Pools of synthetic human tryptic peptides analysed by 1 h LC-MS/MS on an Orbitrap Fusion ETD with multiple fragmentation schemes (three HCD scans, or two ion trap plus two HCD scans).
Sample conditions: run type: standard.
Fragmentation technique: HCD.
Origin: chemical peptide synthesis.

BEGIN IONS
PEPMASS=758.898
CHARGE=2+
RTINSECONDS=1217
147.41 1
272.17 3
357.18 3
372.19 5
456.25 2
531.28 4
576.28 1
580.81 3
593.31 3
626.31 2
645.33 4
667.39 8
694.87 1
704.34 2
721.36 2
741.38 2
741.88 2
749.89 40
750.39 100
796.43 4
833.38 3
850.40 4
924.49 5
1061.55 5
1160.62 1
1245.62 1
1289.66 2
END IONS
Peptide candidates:
- QVEVHQEPGAAVPR (firm, 99%)
Formula: C65H105N21O21 | Theoretical neutral mass: 1515.7794 Da | Explained intensity: 95% | Precursor neutral mass: 1515.781 Da | Residues whose order the peaks leave open: P8-V12, P13-R14
Labelled peaks: 750.39 precursor-NH3++, 749.89 precursor-H2O++, 667.39 y7, 1061.55 y10, 924.49 y9, 796.43 y8, 850.40 b7, 531.28 y10++, 645.33 y12++, 272.17 y2, 593.31 b5, 833.38 b7-NH3, 580.81 y11++, 357.18 b3, 721.36 b6, 456.25 b4, 1289.66 y12, 704.34 b6-NH3, 576.28 b5-NH3, 1160.62 y11, 694.87 y13++, 1245.62 b12